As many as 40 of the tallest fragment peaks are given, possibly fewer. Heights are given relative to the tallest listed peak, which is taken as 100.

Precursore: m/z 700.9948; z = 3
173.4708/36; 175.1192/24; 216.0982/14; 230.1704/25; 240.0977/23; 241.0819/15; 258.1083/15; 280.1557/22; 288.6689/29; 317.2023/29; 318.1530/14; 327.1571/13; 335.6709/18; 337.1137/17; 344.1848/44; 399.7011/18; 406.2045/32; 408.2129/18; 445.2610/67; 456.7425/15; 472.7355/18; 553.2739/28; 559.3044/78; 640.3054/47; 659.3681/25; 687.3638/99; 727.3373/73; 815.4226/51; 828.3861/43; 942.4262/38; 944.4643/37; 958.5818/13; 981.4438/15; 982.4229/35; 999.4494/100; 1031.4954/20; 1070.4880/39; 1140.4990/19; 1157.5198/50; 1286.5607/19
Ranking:
  (+229.16)-SQNQQESAGNTSSFGSSR, 0.99
Monoisotopic mass: 2099.9671 Da; Bonds covered: 15 of 17; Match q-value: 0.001; From protein: Uncharacterized protein (CTHT_0019400, G0S324); Position in protein: 256-273; Organism: Chaetomium thermophilum; Residues whose order the peaks leave open: G15-S17
Annotated peaks: {"y1": 175.1192, "y4": 406.2045, "y5": 553.2739, "y6": 640.3054, "y7": 727.3373, "y8": 828.3861, "y9": 942.4262, "y10": 999.4494, "y11": 1070.4880, "y12": 1157.5198, "y13": 1286.5607, "b1": 317.2023, "b2": 445.2610, "b3": 559.3044, "b4": 687.3638, "b5": 815.4226, "b6": 944.4643, "b7": 1031.4954, "y10-H2O": 981.4438, "y10-NH3": 982.4229, "y12-NH3": 1140.4990, "a4": 659.3681, "internal-NT": 216.0982, "internal-QE-H2O": 240.0977, "internal-QE": 258.1083, "cleaved tag": 230.1704}

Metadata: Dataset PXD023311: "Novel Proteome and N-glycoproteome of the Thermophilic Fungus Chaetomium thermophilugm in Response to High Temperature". Material from Thermochaetoides thermophila was analysed. Sample details: strain: CGMCC 3.17990; material: mycelium; medium: CCM medium; time: 3 days growth; temperature: 30, 50 and 55 °C mixed in one TMT set; fraction: 4. Proteolysis: trypsin. MS instrument: Q Exactive Plus | fragmentation: HCD.